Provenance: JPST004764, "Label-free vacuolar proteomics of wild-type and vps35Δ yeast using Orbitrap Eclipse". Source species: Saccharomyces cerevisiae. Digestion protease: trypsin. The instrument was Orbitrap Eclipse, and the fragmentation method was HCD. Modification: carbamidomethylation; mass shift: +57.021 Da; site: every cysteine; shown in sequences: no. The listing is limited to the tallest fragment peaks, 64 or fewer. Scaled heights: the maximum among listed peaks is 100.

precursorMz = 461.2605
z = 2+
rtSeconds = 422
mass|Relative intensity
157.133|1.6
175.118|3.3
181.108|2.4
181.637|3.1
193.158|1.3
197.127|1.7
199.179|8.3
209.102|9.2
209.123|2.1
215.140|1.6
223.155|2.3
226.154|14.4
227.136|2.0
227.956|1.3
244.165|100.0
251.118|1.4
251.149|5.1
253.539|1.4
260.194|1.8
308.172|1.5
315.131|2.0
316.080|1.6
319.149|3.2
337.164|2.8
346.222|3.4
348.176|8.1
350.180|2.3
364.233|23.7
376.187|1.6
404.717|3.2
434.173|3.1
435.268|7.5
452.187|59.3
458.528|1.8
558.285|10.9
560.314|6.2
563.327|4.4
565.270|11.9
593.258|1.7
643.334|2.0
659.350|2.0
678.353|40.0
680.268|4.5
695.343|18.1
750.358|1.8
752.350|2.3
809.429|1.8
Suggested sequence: ILHAQDPK, probability 0.99
Formula: C41H68N12O12
Calculated mass: 920.5080 Da
Mass error: -1.6 ppm
Explained intensity: 82%
Bond coverage: 6 of 7
Neutral mass: 920.506 Da
Stretches of unproven order: P7-K8
Explained peaks: y2 = 244.165 | y5 = 558.285 | y6 = 695.343 | y6(2+) = 348.176 | y7(2+) = 404.717 | b3 = 364.233 | b4 = 435.268 | b5 = 563.327 | b6 = 678.353 | y2-H2O = 226.154 | y2-NH3 = 227.136 | b3-H2O = 346.222 | a2 = 199.179 | int(HA-CO) = 181.108 | int(HA) = 209.102 | int(LH-CO) = 223.155 | int(LH) = 251.149 | int(AQD) = 315.131 | int(HAQD) = 452.187